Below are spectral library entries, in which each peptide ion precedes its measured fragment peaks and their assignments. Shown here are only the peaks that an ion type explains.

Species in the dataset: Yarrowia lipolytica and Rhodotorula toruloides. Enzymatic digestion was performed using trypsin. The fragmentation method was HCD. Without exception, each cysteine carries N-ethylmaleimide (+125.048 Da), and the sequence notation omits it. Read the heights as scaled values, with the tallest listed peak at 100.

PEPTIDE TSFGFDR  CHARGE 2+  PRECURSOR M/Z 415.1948
mz 120.080 intensity 46 (immonium F)
mz 158.091 intensity 2 (y1-NH3)
mz 161.091 intensity 44 (a2)
mz 171.075 intensity 3 (b2-H2O)
mz 175.118 intensity 20 (y1)
mz 177.101 intensity 3 (internal FG-CO)
mz 189.086 intensity 23 (b2)
mz 205.096 intensity 3 (internal FG)
mz 207.112 intensity 10 (internal SF-CO)
mz 235.106 intensity 2 (internal SF)
mz 273.119 intensity 5 (y2-NH3)
mz 290.145 intensity 4 (y2)
mz 318.143 intensity 4 (b3-H2O)
mz 320.123 intensity 1 (internal GFD)
mz 321.154 intensity 8 (y5(2+))
mz 406.189 intensity 2 (p-H2O(2+))
mz 420.188 intensity 1 (y3-NH3)
mz 437.213 intensity 11 (y3)
mz 467.194 intensity 1 (internal FGFD)
mz 477.209 intensity 2 (y4-NH3)
mz 494.234 intensity 80 (y4)
mz 623.293 intensity 2 (y5-H2O)
mz 624.277 intensity 5 (y5-NH3)
mz 641.302 intensity 100 (y5)
mz 710.324 intensity 6 (y6-H2O)
mz 728.335 intensity 29 (y6)
Match confidence: 99%

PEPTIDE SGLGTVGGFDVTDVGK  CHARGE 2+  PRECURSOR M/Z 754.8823
mz 129.102 intensity 4 (y1-H2O)
mz 204.133 intensity 14 (y2)
mz 240.134 intensity 6 (b3-H2O)
mz 258.144 intensity 8 (b3)
mz 303.201 intensity 9 (y3)
mz 315.165 intensity 7 (b4)
mz 398.203 intensity 18 (b5-H2O)
mz 416.215 intensity 5 (b5)
mz 418.228 intensity 6 (y4)
mz 497.272 intensity 22 (b6-H2O)
mz 519.278 intensity 12 (y5)
mz 554.293 intensity 4 (b7-H2O)
mz 617.310 intensity 7 (y13-H2O(2+))
mz 618.350 intensity 6 (y6)
mz 626.315 intensity 6 (y13(2+))
mz 733.371 intensity 9 (y7)
mz 745.877 intensity 19 (p-H2O(2+))
mz 880.446 intensity 6 (y8)
mz 937.461 intensity 18 (y9)
mz 976.464 intensity 4 (y10-H2O)
mz 994.484 intensity 100 (y10)
mz 1093.550 intensity 40 (y11)
mz 1194.595 intensity 12 (y12)
mz 1233.611 intensity 4 (y13-H2O)
mz 1251.622 intensity 21 (y13)
Match confidence: 99%

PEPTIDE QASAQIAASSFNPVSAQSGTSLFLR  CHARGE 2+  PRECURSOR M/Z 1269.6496
mz 175.119 intensity 12 (y1)
mz 200.105 intensity 10 (b2)
mz 287.135 intensity 14 (b3)
mz 341.143 intensity 15 (b4-NH3)
mz 435.270 intensity 12 (y3)
mz 469.203 intensity 23 (b5-NH3)
mz 486.223 intensity 13 (b5)
mz 582.290 intensity 23 (b6-NH3)
mz 599.312 intensity 17 (b6)
mz 635.387 intensity 17 (y5)
mz 653.322 intensity 19 (b7-NH3)
mz 670.346 intensity 19 (b7)
mz 741.391 intensity 14 (b8)
mz 793.470 intensity 12 (y7)
mz 880.486 intensity 39 (y8)
mz 1008.542 intensity 32 (y9)
mz 1079.587 intensity 24 (y10)
mz 1166.617 intensity 45 (y11)
mz 1176.581 intensity 12 (b12)
mz 1260.652 intensity 54 (p-H2O(2+))
mz 1261.133 intensity 15 (p-NH3(2+))
mz 1362.734 intensity 100 (y13)
mz 1476.772 intensity 42 (y14)
mz 1623.848 intensity 17 (y15)
mz 1710.894 intensity 34 (y16)
mz 1797.920 intensity 34 (y17)
mz 1868.936 intensity 27 (y18)
mz 1939.994 intensity 33 (y19)
Match confidence: 99%